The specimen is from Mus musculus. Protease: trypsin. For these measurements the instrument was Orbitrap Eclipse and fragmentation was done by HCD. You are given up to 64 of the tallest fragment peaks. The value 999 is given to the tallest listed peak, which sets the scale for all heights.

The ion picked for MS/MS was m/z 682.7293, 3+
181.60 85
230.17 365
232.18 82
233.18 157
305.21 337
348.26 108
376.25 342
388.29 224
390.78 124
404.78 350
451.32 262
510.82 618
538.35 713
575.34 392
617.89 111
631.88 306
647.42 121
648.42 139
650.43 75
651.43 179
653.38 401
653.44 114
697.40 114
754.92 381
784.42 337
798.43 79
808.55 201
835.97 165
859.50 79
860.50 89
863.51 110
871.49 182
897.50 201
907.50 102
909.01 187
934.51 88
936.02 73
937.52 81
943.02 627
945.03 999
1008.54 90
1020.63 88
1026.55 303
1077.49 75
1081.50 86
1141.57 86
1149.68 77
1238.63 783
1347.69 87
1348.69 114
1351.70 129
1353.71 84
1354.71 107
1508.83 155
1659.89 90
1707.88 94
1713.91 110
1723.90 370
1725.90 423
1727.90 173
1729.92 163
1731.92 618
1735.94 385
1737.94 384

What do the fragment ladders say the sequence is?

The neutral mass is 2045.166 Da for the 3+ precursor at m/z 682.7293.

y series, C-terminal end first, starting from the mass of water plus a proton (19.018):
y1 451.32: +432.30 = K(+304.21)
y2 538.35: +87.03 = S
y3 653.38: +115.03 = D
y4 784.42: +131.04 = M
y5 897.50: +113.08 = L/I
y6 1026.55: +129.05 = E
y7 1141.57: +115.02 = D
y8 1238.63: +97.06 = P
What is left from the last y ion to MH+: 807.54 = possibly A + K(+304.21), after taking off the terminal +304.21

Stepping through the b ions from the N-terminus, beginning from a proton (1.007):
b1 376.25: +375.24 = A with the terminal +304.21
b2 808.55: +432.30 = K(+304.21)
b4 1020.63: +212.08 = possibly D + P
b5 1149.68: +129.05 = E
b 1508.83: +359.15 = unidentified residues
Going from the last b ion to the whole peptide (MH+ minus water): 519.33 = possibly K(+304.21) + S

Match: (+304.21)-AK(+304.21)PDELMDSK(+304.21), calculated mass 2045.165 Da. These steps cannot tell L from I.

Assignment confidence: confident, 99%
Labelled peaks: 305.21 (intact tag); 348.26 (a1); 376.25 (b1); 404.78 (b2²⁺); 451.32 (y1); 510.82 (b4²⁺); 538.35 (y2); 575.34 (b5²⁺); 631.88 (b6²⁺); 653.38 (y3); 697.40 (b7²⁺); 754.92 (b8²⁺); 784.42 (y4); 798.43 (b9²⁺); 808.55 (b2); 835.97 (y9²⁺); 897.50 (y5); 1008.54 (y6-H2O); 1020.63 (b4); 1026.55 (y6); 1141.57 (y7); 1149.68 (b5); 1238.63 (y8); 1508.83 (b8)